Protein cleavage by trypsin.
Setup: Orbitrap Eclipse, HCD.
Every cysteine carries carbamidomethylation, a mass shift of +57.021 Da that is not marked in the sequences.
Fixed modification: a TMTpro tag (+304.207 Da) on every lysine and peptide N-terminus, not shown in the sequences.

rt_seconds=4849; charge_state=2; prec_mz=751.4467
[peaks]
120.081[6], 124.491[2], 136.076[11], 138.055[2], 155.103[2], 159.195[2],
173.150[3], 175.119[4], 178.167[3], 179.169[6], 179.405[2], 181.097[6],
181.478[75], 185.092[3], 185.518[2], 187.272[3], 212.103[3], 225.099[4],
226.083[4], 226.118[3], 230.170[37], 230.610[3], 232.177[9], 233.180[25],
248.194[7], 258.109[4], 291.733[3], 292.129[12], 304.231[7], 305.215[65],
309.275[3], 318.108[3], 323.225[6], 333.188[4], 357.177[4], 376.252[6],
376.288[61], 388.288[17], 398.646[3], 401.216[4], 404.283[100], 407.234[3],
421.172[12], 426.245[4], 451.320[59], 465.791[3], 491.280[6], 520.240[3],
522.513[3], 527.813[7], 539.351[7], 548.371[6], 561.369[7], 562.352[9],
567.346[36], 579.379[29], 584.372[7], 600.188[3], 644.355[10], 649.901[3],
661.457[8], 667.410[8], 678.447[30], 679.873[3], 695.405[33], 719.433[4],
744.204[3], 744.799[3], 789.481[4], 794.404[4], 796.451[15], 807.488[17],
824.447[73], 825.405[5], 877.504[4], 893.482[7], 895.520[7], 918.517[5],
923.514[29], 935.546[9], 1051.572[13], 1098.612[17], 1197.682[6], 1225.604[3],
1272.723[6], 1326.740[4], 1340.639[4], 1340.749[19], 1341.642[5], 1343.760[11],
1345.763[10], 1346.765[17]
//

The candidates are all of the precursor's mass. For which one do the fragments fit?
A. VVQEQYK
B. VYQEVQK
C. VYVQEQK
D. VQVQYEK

VYQEVQK, listed as B. Matched ions (b and y): 4 for A, 12 for B, 8 for C and 4 for D.

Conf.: very strong
What each peak is: imm. Y 136.076 | QE internal 258.109 | YQ internal 292.129 | cleaved tag 305.215 | QEV internal 357.177 | a1 376.288 | b1 404.283 | YQE internal 421.172 | y1 451.320 | YQEV internal 520.240 | a2 539.351 | y2-H2O 561.369 | y2-NH3 562.352 | b2 567.346 | y2 579.379 | a3 667.410 | y3 678.447 | b3 695.405 | y4-H2O 789.481 | a4 796.451 | y4 807.488 | b4 824.447 | a5 895.520 | y5-NH3 918.517 | b5 923.514 | y5 935.546 | b6 1051.572 | y6 1098.612